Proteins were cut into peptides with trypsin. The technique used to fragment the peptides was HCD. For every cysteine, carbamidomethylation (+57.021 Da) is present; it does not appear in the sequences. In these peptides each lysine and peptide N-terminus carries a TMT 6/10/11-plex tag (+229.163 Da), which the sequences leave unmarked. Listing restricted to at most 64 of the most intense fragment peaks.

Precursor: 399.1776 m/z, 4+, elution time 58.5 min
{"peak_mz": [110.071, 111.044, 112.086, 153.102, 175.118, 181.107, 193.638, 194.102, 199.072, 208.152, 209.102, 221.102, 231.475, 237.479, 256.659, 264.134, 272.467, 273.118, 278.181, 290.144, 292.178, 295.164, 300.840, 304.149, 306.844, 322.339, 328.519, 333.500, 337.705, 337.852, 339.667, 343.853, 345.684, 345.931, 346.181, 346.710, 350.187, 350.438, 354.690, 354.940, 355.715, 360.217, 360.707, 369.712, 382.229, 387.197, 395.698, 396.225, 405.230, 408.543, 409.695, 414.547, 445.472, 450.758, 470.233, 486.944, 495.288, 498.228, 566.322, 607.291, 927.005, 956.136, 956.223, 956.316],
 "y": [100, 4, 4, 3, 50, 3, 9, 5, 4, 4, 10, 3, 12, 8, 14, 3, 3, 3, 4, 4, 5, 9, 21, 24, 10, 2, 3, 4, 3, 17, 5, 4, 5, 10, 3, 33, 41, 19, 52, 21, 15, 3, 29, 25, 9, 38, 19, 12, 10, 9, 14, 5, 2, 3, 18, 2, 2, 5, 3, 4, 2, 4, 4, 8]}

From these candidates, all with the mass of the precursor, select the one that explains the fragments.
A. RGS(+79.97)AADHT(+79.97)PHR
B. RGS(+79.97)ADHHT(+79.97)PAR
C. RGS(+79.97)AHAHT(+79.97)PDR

RGS(+79.97)AHAHT(+79.97)PDR, option C. Matched b and y ion counts: 2 for A, 3 for B and 6 for C.

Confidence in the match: near certain
Explained peaks: 110.071 is Imm-H, 112.086 is Imm-R-17, 175.118 is y1, 181.107 is int AH-28, 193.638 is b1^2, 194.102 is y3^2, 209.102 is int AH, 256.659 is b3-98^2, 273.118 is y2-17, 290.144 is y2, 292.178 is b4-98^2, 304.149 is y5-98^2, 339.667 is y6-98^2, 360.707 is b5-98^2, 387.197 is y3, 396.225 is b6-98^2, 409.695 is b5^2, 470.233 is y4-98, 607.291 is y5-98